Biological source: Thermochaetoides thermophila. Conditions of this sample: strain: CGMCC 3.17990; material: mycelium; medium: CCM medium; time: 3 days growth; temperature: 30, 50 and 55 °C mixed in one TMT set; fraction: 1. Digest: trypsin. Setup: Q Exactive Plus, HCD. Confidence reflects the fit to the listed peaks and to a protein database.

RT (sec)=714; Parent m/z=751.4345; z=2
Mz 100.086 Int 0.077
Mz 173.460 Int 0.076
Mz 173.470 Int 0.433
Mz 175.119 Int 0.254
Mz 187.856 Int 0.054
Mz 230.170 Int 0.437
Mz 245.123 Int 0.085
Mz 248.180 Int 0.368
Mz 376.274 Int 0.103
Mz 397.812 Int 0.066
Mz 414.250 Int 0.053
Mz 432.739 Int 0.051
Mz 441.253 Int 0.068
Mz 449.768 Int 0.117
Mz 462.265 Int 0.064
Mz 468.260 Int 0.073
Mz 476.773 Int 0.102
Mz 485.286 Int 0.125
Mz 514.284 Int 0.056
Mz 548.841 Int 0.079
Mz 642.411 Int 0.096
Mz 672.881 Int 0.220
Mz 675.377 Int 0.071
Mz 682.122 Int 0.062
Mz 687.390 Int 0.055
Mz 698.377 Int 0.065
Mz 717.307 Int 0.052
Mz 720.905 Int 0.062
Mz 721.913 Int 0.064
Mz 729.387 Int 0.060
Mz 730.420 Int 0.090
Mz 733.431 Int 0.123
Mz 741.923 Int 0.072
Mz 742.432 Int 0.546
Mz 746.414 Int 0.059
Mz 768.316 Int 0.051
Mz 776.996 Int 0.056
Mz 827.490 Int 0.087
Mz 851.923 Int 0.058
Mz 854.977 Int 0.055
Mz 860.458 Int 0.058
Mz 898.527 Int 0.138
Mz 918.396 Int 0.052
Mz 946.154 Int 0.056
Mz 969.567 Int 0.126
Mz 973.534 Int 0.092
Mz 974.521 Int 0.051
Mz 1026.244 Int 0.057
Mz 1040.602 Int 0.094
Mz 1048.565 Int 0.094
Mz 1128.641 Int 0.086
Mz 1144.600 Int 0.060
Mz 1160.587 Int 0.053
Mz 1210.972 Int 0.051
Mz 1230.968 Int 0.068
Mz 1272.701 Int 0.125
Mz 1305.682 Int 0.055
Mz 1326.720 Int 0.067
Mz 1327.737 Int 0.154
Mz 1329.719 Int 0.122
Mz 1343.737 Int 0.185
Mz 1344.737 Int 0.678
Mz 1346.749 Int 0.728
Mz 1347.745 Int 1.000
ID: (tmt)-KGNLNAAAASLSR
Estimated probability: 70%
Next best: K(tmt)GNLNAAAASLSR (confidence 30%)
The peaks do not settle the modification site.
Protein: Putative transporter protein (CTHT_0019260, G0S312) | Location: 358-370 | Protein's organism: Chaetomium thermophilum
Explained peaks under the best match: y1+ at 175.12, y4+ at 462.27, y7+ at 675.38, y8+ at 746.41, y9+ at 860.46, y10+ at 973.53, y12+ at 1144.60, b4+ at 642.41, b6+ at 827.49, b6++ at 414.25, b7+ at 898.53, b7++ at 449.77, b8+ at 969.57, b8++ at 485.29, b9+ at 1040.60, y2-NH3+ at 245.12, y8-NH3+ at 729.39, b7-NH3++ at 441.25, b8-NH3++ at 476.77, precursor-H2O++ at 742.43, intact tag at 230.17